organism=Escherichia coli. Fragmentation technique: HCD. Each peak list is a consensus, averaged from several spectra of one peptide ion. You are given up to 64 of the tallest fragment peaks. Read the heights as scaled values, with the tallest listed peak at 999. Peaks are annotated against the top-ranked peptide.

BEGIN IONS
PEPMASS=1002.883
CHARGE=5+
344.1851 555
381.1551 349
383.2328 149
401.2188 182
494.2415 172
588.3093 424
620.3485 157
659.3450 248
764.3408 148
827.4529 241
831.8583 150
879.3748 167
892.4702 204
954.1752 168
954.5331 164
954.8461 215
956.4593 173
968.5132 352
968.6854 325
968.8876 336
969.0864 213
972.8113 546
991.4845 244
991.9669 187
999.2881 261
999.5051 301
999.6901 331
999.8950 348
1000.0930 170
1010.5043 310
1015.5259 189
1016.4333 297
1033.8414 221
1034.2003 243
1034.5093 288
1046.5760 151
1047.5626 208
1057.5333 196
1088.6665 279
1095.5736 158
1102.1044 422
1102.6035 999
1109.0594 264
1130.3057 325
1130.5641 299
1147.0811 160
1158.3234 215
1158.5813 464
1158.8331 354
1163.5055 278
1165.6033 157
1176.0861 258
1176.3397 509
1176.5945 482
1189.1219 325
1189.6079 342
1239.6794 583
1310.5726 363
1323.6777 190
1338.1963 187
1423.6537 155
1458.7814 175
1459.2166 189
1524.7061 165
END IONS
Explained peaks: y3 at 401.22; y6 at 764.34; y7 at 879.37; y8 at 1016.43; y9 at 1163.51; y10 at 1310.57; y11 at 1423.65; y12 at 1524.71; y17^2+ at 991.48; b4 at 381.16; b5 at 494.24; b26^3+ at 972.81; b27^3+ at 1010.50; b28^3+ at 1034.20; b30^3+ at 1095.57; p-H2O^5+ at 999.29; p-NH3^5+ at 999.51; p-NH3^5+ iso1 at 999.69; p-NH3^5+ iso2 at 999.90; p-NH3^5+ iso3 at 1000.09
Peptide candidates:
#1 DGHALSDEEIRFFIN(+0.98)GIRDNTISEGQIAALAMTIFFHDMTMPER - favoured
#2 DGHALSDEEIRFFINGIRDN(+0.98)TISEGQIAALAMTIFFHDMTMPER - outside chance
Protein match: Thymidine phosphorylase (deoA, P07650)